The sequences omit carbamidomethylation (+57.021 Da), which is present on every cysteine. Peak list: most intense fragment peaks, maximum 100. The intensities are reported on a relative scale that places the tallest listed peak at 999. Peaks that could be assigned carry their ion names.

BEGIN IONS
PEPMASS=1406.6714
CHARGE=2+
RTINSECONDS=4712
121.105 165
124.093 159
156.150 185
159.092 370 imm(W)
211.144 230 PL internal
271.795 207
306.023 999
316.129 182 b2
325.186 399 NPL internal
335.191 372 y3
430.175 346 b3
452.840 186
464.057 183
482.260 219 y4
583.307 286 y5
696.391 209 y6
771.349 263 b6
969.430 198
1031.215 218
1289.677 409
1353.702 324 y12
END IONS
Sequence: WENPLMGWASTADPLSNM(ox)VLTFSTK
How sure: 90%
Not ruled out: n/a
PTMs: oxidation on M18
Calculated monoisotopic mass: 2811.3248 Da
Cleavages seen: 8 of 24
Protein match: NADH dehydrogenase [ubiquinone] iron-sulfur protein 4, mitochondrial (NDUFS4, O43181)
Protein positions: 107-131
Organism: Homo sapiens
Neutral mass: 2811.328 Da

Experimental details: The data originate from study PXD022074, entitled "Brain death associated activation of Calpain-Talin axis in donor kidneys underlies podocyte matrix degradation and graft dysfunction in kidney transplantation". The origin of the sample is Homo sapiens. Experimental condition: run type: fraction series; material: kidney cortex biopsy, pooled; fraction: gel slice 21. Peptides were generated by digestion with trypsin. Instrument: Q Exactive HF.